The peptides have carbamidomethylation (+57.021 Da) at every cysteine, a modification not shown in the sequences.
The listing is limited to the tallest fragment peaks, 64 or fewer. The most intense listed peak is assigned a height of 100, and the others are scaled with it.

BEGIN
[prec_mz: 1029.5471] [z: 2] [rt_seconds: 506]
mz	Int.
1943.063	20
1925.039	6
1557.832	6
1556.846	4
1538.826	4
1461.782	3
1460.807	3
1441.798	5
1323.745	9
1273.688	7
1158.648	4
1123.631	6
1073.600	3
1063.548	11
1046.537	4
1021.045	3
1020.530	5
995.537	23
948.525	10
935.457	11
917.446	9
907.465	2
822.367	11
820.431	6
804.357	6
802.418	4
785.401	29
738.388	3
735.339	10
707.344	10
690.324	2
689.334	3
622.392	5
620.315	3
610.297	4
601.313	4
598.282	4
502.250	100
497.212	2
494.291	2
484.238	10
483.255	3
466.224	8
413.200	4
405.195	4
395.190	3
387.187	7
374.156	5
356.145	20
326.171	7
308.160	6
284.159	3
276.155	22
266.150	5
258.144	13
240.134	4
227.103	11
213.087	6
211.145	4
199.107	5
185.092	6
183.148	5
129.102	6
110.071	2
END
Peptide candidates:
1. DPLSANHSLKPLPSVPEEK [99%]
Modified residues: none
Monoisotopic mass: 2057.0793 Da
Precursor mass error: +0.2 ppm
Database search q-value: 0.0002
Neutral mass: 2057.080 Da
Identified fragments: 110.071 (immonium H), 129.102 (y1-H2O), 183.148 (PL-CO internal), 185.092 (a2), 199.107 (PE-CO internal), 211.145 (PL internal), 213.087 (b2), 227.103 (PE internal), 258.144 (y2-H2O), 266.150 (PSV-H2O internal), 276.155 (y2), 284.159 (PSV internal), 308.160 (b3-H2O), 326.171 (b3), 356.145 (PEE internal), 387.187 (y3-H2O), 395.190 (b4-H2O), 405.195 (y3), 413.200 (b4), 466.224 (b5-H2O), 483.255 (PLSAN internal), 484.238 (b5), 502.250 (y4), 598.282 (b6), 601.313 (y5), 620.315 (PLSANH internal), 707.344 (a7), 735.339 (b7), 785.401 (y7), 804.357 (b8-H2O), 822.367 (b8), 907.465 (a9), 917.446 (b9-H2O), 935.457 (b9), 995.537 (y9), 1020.530 (precursor-H2O²⁺), 1063.548 (b10), 1123.631 (y10), 1273.688 (b12), 1323.745 (y12), 1460.807 (y13), 1538.826 (b15-H2O), 1556.846 (b15), 1557.832 (y14-NH3), 1925.039 (y18-H2O), 1943.063 (y18)

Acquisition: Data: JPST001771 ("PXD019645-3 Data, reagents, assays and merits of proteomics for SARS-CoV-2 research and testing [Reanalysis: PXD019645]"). Recorded for this sample: material: cells. The proteins were cleaved with trypsin. The instrument used was Orbitrap Fusion Lumos.